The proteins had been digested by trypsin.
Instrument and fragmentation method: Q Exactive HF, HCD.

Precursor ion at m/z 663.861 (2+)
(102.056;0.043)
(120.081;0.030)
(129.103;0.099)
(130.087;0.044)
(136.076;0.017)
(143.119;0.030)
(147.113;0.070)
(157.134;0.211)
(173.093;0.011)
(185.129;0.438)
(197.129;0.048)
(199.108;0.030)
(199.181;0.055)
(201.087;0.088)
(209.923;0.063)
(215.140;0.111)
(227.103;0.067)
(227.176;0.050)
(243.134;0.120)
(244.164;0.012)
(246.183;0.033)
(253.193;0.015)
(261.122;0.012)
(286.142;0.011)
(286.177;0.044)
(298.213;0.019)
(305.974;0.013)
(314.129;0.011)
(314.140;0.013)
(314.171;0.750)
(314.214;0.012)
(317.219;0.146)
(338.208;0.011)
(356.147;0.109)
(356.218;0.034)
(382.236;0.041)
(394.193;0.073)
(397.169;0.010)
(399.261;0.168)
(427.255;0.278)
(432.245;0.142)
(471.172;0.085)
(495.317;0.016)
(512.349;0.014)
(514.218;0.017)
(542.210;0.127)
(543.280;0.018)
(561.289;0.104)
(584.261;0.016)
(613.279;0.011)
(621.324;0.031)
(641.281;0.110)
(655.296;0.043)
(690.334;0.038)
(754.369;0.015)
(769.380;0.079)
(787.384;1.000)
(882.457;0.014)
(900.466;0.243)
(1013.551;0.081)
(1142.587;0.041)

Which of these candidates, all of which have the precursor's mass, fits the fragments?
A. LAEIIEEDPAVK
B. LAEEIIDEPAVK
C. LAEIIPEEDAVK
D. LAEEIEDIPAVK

LAEIIPEEDAVK, listed as C. How many b and y ions does each candidate match? 11 for A, 7 for B, 14 for C and 7 for D.

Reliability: 0.99
Fragment assignments:
mz,ion
787.384,y7
314.171,b3
185.129,b2
427.255,b4
900.466,y8
157.134,a2
399.261,a4
317.219,y3
432.245,y4
542.210,int PEEDA
243.134,int EI
215.140,int EI-CO
641.281,int PEEDAV
356.147,int PEE
561.289,y5
129.103,y1-H2O
201.087,int AE
471.172,int PEED
1013.551,y9
769.380,y7-H2O
394.193,y7 2+
147.113,y1
227.103,int PE
199.181,int II-CO
227.176,int II
286.177,a3
130.087,y1-NH3
102.056,immonium E
1142.587,y10
690.334,y6
356.218,int EII
246.183,y2
199.108,int PE-CO
543.280,y5-H2O
882.457,y8-H2O
286.142,int DAV
173.093,int AE-CO
338.208,int EII-H2O